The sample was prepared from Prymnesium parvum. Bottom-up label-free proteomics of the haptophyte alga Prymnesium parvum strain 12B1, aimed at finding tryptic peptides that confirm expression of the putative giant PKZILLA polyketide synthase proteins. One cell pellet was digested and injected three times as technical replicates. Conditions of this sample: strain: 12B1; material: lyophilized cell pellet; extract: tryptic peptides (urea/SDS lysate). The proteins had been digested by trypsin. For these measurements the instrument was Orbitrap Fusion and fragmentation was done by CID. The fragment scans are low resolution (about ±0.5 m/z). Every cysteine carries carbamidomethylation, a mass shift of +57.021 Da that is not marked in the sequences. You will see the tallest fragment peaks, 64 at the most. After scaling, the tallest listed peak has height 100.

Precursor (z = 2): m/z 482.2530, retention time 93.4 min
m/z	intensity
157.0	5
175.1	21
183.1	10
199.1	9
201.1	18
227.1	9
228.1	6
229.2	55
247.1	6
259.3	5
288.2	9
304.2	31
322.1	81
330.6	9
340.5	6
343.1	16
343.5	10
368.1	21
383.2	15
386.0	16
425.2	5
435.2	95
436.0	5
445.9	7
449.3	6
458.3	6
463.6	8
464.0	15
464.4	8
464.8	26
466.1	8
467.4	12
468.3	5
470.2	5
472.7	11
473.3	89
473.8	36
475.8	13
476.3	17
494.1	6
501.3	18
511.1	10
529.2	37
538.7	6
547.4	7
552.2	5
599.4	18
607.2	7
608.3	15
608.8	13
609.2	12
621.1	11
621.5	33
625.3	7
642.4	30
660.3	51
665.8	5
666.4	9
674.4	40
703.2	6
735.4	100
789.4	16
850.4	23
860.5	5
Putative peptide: LDNWLFR, probability 0.99
Calculated monoisotopic mass: 962.4974 Da
Backbone bonds with an ion: 6 of 6
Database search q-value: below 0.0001
Neutral mass: 962.491 Da
Residues whose order the peaks leave open: none
Peaks accounted for: 157.0 y1-H2O | 175.1 y1 | 201.1 a2 | 229.2 b2 | 304.2 y2-H2O | 322.1 y2 | 343.1 b3 | 368.1 y5²⁺ | 435.2 y3 | 473.3 precursor-H2O²⁺ | 529.2 b4 | 621.5 y4 | 625.3 b5-NH3 | 642.4 b5 | 735.4 y5 | 789.4 b6 | 850.4 y6